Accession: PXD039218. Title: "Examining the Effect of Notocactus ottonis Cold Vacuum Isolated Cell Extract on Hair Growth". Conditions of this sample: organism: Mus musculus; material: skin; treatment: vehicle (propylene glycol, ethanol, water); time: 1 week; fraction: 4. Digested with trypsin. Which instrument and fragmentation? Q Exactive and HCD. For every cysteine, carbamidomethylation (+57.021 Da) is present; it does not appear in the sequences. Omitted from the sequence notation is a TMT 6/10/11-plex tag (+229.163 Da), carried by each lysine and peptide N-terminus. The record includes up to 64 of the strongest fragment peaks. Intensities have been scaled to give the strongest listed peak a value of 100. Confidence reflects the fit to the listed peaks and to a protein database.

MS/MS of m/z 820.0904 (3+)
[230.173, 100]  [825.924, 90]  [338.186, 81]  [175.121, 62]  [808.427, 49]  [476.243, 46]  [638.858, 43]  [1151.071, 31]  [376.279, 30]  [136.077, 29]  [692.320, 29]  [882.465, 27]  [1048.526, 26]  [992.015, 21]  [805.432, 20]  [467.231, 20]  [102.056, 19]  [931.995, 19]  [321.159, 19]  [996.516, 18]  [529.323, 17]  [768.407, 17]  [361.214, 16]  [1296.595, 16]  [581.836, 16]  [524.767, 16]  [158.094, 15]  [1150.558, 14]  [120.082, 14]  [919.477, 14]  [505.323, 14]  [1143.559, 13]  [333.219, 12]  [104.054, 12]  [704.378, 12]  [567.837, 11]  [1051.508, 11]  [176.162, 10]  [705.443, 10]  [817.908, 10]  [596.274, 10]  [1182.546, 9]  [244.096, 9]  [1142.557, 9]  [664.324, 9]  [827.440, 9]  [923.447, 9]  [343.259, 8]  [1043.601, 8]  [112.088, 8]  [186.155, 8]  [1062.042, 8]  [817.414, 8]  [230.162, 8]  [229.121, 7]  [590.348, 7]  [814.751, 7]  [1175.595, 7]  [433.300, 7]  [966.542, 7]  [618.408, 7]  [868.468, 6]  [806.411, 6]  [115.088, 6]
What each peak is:
y1 +R	175.121
y2 +Y	338.186
y3 +E	467.231
y4 +E	596.274
y6 +LV	808.427
y7 +D	923.447
y8 +Q	1051.508
y9 +M	1182.546
y10 +N	1296.595
y11++ +K	827.440
y14++ +SEL	992.015
b1 +M	361.214
b2 +D	476.243
b4 +SE	692.320
b6++ +LK	581.836
b7++ +N	638.858
b8++ +M	704.378
b9++ +Q	768.407
b10++ +D	825.924
b11++ +L	882.465
b12++ +V	931.995
b13++ +E	996.516
y1-NH3	158.094
y2-NH3	321.159
b10-NH3++	817.414
a1	333.219
a4	664.324
internal DL	229.121
internal QD	244.096
immonium E	102.056
immonium M	104.054
immonium R-NH3	112.088
immonium Y	136.077
tag ion	230.173
b10-NH3++ isotope	817.908
Putative peptide: MDSELKNMQDLVEEYR
Confidence in the match: 0.99
Runners-up: none in contention
Modified residues: only the fixed ones | Calculated monoisotopic mass: 2457.2285 Da | Precursor error: +8.5 ppm | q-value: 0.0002 | From protein: Keratin, type II cytoskeletal 1 (Krt1, P04104) | Residues: 260-275 | Measured neutral mass: 2457.249 Da